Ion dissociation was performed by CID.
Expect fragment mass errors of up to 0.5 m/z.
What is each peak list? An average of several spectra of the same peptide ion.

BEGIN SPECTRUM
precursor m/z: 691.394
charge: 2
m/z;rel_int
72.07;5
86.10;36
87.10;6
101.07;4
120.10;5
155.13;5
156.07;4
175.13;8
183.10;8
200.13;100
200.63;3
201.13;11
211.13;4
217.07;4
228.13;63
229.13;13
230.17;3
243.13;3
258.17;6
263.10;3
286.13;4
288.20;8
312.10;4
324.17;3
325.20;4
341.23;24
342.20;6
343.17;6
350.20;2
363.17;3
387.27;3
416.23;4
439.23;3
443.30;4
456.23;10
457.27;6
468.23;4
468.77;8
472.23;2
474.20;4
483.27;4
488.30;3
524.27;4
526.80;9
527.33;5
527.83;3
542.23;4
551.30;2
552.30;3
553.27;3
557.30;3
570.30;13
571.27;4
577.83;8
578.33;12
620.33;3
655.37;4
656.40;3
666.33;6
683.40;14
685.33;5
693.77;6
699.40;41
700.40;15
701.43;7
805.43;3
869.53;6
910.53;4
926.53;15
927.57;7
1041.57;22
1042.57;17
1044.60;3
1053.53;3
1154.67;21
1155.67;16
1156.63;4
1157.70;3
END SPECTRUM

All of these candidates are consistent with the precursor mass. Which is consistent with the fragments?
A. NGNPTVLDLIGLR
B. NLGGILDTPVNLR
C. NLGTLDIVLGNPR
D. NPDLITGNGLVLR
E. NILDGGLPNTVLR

NILDGGLPNTVLR, labeled E. For the b and y ions, the match counts are 4 for A, 10 for B, 6 for C, 7 for D and 16 for E.

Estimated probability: 99%
Labelled peaks:
* 200.13 = a2
* 228.13 = b2
* 699.40 = y6
* 86.10 = imm(L/I)
* 341.23 = b3
* 1041.57 = y10
* 1154.67 = y11
* 1042.57 = y10 isotope
* 1155.67 = y11 isotope
* 700.40 = y6 isotope
* 926.53 = y9
* 683.40 = b7
* 570.30 = b6
* 456.23 = b4
* 577.83 = y11^2
* 288.20 = y2
* 175.13 = y1
* 927.57 = y9 isotope
* 666.33 = b7-17
* 869.53 = y8
* 72.07 = imm(V)
* 211.13 = b2-17
* 655.37 = a7
* 571.27 = b6 isotope
* 553.27 = b6-17
* 324.17 = b3-17
* 552.30 = b6-18
* 439.23 = b4-17
* 488.30 = y4
* 387.27 = y3
* 350.20 = y6^2